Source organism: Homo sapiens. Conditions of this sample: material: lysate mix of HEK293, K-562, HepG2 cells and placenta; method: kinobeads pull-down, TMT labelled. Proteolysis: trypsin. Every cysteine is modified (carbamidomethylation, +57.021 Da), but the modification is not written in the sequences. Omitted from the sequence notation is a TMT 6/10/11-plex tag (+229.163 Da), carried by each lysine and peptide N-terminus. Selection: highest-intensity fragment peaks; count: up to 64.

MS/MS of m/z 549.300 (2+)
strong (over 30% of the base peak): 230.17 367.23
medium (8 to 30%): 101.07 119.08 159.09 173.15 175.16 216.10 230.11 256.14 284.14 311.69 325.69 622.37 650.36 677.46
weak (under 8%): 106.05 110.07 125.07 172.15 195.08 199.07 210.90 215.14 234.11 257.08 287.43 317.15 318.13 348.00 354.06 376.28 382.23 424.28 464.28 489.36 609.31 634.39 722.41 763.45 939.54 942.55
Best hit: HPWLTQS
Reliability: 99%
Elemental formula: C48[13C]4H77N12[15N]O13; Monoisotopic mass: 1096.5868 Da; Backbone bonds with an ion: 6 of 6; Measured neutral mass: 1096.585 Da; Peptide ends: one end was not made by the enzyme
Assignments: 106.05: y1 | 234.11: y2 | 367.23: b1 | 464.28: b2 | 650.36: b3 | 763.45: b4 | 382.23: b4²⁺ | 216.10: y2-H2O | 317.15: y3-H2O | 318.13: y3-NH3 | 622.37: a3 | 215.14: internal-LT | 230.11: internal-TQ | 256.14: internal-PW-CO | 284.14: internal-PW | 101.07: immonium Q | 110.07: immonium H | 159.09: immonium W | 230.17: whole tag